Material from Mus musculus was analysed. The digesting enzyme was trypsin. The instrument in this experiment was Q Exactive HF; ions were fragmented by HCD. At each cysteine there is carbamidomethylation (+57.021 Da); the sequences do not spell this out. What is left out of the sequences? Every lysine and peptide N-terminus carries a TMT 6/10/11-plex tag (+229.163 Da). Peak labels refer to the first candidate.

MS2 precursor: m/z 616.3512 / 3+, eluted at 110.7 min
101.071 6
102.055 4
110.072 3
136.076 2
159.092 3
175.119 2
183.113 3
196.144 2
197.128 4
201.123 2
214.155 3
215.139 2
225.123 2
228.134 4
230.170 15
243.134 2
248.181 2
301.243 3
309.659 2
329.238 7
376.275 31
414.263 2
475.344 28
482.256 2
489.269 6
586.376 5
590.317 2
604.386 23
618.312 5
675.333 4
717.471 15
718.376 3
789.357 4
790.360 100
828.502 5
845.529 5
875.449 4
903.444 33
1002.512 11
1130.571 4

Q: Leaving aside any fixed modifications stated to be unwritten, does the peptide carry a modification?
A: None.

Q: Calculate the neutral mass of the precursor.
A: M = (m/z − 1.00728) × 3 = 1846.032 Da.

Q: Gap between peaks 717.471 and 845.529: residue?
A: A residue mass of 128.059, that of glutamine (Q), matches the observed gap of 128.058.

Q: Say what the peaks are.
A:
mz,ion
101.071,imm(Q)
102.055,imm(E)
215.139,int. LE-CO
225.123,int. LE-H2O
228.134,int. VQ
230.170,cleaved tag
243.134,int. LE
301.243,a1
329.238,b1
376.275,y1
414.263,y5-H2O++
475.344,y2
489.269,b2
586.376,y3-H2O
590.317,a3
604.386,y3
618.312,b3
675.333,b4
717.471,y4
790.360,b5
828.502,y5-NH3
845.529,y5
875.449,a6
903.444,b6
1002.512,b7
1130.571,b8

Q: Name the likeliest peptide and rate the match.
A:
- VCEGDIVQLEVK - very strong

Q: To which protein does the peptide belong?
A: Titin (Ttn, A2ASS6), residues 2373 to 2384.

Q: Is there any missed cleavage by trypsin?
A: None.